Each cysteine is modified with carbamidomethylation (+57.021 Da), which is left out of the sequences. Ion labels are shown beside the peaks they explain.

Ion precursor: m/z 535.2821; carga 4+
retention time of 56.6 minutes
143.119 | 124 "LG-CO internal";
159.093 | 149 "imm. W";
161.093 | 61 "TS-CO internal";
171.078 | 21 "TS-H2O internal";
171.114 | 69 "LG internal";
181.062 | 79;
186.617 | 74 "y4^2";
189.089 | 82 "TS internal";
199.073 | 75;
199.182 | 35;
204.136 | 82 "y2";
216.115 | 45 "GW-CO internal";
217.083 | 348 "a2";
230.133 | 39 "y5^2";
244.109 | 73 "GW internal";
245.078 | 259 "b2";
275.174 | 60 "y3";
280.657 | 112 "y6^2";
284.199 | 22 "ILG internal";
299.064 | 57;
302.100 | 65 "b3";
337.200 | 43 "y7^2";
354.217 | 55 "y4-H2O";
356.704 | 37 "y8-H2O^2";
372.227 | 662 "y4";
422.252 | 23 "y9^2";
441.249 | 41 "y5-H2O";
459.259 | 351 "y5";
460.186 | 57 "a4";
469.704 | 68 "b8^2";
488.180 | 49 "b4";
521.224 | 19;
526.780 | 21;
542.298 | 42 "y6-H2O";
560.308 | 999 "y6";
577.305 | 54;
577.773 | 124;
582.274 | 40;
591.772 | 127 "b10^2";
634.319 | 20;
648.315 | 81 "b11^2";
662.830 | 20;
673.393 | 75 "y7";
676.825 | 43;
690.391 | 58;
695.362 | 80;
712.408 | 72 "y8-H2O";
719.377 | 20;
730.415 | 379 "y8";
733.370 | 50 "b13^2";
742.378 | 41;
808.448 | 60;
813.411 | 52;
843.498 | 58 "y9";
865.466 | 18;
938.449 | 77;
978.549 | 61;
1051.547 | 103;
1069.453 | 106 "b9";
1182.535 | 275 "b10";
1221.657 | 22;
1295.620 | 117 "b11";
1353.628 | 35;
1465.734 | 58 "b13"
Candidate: DEGWLAEHMLILGITSPAGK
Conf.: 99%
Not ruled out: none found
PTMs: none | Molecular formula: C96H152N24O29S | Explained intensity: 82% | From protein: Phosphoenolpyruvate carboxykinase [GTP], mitochondrial (PCK2, Q16822) | Protein's organism: Homo sapiens | Neutral mass: 2137.099 Da | Residues the ladder does not order: D1-E2, L5-H8, G19-K20

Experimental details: Taxonomy: Homo sapiens. Enzyme used for proteolysis: trypsin. Fragmentation used: HCD.